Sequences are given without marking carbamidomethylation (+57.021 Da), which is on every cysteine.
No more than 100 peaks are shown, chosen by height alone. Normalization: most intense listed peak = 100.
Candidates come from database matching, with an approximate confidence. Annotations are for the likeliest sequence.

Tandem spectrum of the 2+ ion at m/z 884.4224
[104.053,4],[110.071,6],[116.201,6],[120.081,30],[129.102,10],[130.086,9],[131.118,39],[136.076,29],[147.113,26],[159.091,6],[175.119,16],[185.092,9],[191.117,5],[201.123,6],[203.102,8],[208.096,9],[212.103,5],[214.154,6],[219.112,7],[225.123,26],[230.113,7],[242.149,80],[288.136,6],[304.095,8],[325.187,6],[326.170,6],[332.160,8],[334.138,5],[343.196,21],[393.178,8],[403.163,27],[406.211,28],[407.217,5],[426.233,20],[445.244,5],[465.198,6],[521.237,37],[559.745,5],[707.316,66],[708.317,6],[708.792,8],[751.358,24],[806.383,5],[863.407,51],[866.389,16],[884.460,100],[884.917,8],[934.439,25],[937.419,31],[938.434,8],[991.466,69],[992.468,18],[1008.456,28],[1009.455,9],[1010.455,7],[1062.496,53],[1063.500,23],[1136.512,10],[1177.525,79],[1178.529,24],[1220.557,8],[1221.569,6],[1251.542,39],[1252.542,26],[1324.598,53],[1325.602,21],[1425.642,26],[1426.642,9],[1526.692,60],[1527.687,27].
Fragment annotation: 147.113 (y1 +K); 406.211 (y3 +CV); 521.237 (y4 +D); 707.316 (y5 +W); 806.383 (y6 +V); 863.407 (y7 +G); 934.439 (y8 +A); 991.466 (y9 +G); 1062.496 (y10 +A); 1177.525 (y11 +D); 1324.598 (y12 +F); 1425.642 (y13 +T); 1526.692 (y14 +T); 242.149 (b2 +LQ); 343.196 (b3 +T); 129.102 (y1-H2O); 130.086 (y1-NH3); 225.123 (b2-NH3); 325.187 (b3-H2O); 326.170 (b3-NH3); 426.233 (b4-H2O); 214.154 (a2); 185.092 (TT-H2O internal); 203.102 (TT internal); 212.103 (QT-H2O internal); 230.113 (QT internal); 334.138 (FDA internal); 465.198 (TTFD internal); 120.081 (imm(F)); 159.091 (imm(W)); 407.217 (y3 M+1); 708.317 (y5 M+1); 992.468 (y9 M+1); 1063.500 (y10 M+1); 1178.529 (y11 M+1); 1325.602 (y12 M+1); 1426.642 (y13 M+1); 1527.687 (y14 M+1)
Rank 1: LQTTFDAGAGVWDCVK (prob. 99%)
Mods: only the fixed ones; Formula: C78H118N20O25S; Matched intensity: 65%; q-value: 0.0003

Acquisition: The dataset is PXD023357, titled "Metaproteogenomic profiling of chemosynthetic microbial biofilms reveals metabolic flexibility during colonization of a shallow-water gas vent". Experimental condition: organism: microbial mat metagenome (Epsilon- and Gammaproteobacteria); material: filamentous microbial biofilm; setting: shallow-water marine gas vent, about 3 m depth; extract: total protein, Laemmli buffer and urea, in-gel trypsin digest; method: label-free nanoLC-MS/MS, C18, Q Exactive HF, data-dependent acquisition. Digestion was done with trypsin.